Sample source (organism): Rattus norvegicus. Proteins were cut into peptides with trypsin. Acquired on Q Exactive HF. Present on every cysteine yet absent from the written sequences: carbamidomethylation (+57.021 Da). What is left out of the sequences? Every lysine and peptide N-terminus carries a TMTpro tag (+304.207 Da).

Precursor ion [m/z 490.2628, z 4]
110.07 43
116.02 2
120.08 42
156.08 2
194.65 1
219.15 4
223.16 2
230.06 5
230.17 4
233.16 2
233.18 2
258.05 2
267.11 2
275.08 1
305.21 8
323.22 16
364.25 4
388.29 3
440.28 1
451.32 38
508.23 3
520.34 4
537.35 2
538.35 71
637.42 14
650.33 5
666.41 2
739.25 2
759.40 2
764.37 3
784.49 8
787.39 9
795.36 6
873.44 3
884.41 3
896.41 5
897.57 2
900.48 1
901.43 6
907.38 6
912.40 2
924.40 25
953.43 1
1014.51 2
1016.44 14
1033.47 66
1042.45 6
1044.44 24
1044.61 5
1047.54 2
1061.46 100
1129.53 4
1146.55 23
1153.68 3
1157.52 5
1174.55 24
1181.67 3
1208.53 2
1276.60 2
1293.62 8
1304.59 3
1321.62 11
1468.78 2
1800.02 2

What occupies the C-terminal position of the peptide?
Lysine, i.e. K.

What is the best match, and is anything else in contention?
1. CNSEEHIFVSK (prob. 0.99)

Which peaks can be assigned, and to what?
{"451.32": "y1", "538.35": "y2", "637.42": "y3", "784.49": "y4", "897.57": "y5", "795.36": "b4", "924.40": "b5", "1061.46": "b6", "1174.55": "b7", "1321.62": "b8", "520.34": "y2-H2O", "440.28": "y5-H2O²⁺", "907.38": "b5-NH3", "1044.44": "b6-NH3", "1157.52": "b7-NH3", "1304.59": "b8-NH3", "896.41": "a5", "1033.47": "a6", "1146.55": "a7", "1293.62": "a8", "267.11": "internal EH", "110.07": "imm H", "120.08": "imm F", "305.21": "cleaved tag"}

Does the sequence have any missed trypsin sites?
No missed cleavages.

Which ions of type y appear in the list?
y1, y2, y3, y4 and y5.

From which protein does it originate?
Lysosome-associated membrane glycoprotein 1 (Lamp1, P14562), residues 328 to 338.

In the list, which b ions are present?
b4, b5, b6, b7 and b8.